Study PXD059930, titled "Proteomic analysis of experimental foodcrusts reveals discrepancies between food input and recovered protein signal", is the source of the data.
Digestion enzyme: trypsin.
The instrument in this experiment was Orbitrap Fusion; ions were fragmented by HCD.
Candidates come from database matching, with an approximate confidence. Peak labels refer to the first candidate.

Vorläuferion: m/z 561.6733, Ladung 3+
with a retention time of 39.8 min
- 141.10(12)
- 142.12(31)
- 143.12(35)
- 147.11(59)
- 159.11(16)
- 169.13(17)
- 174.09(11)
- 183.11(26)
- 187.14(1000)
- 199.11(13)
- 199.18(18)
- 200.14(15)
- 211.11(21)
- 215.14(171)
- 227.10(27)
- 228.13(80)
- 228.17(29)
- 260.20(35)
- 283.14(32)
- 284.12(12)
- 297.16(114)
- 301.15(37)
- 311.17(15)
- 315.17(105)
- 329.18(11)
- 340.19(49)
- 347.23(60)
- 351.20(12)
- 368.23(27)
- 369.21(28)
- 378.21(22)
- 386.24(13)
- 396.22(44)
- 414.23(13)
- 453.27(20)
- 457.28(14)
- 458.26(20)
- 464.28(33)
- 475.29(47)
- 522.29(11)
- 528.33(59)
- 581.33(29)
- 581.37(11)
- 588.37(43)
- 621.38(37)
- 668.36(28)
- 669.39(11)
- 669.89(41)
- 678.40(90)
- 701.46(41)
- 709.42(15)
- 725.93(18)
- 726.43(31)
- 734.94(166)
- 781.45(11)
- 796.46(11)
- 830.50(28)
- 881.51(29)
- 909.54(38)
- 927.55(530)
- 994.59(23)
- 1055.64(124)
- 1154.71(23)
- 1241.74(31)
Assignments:
147.11: y1
187.14: a2
199.11: internal-PE-CO
200.14: internal-LN-CO
215.14: b2
227.10: internal-PE
228.13: internal-LN
228.17: internal-VK
260.20: y2
283.14: internal-NSV-H2O
297.16: internal-LNS-H2O
301.15: internal-NSV
311.17: internal-LQS-H2O
315.17: internal-LNS
329.18: internal-LQS
340.19: internal-PEL
347.23: y3
414.23: internal-LNSV
453.27: internal-PELL
457.28: y4-H2O
458.26: y4-NH3
464.28: y8++
475.29: y4
528.33: y9++
581.33: internal-PELLQ
588.37: y5
621.38: y11++
668.36: internal-PELLQS
669.39: y12-H2O++
669.89: y12-NH3++
678.40: y12++
701.46: y6
725.93: y13-H2O++
726.43: y13-NH3++
734.94: y13++
830.50: y7
909.54: y8-H2O
927.55: y8
1055.64: y9
1154.71: y10
1241.74: y11
Peptide candidates:
1. TILNSVKPELLQSLK [almost certain, 99%]
Modifications: none; Chemical formula: C76H135N19O23; Monoisotopic mass: 1681.9978 Da; Explained intensity: 88%; Backbone bonds with an ion: 13 of 14; From protein: ATP synthase subunit alpha (atp1, Q7HJM1); Species: Beta vulgaris; Neutral mass: 1681.998 Da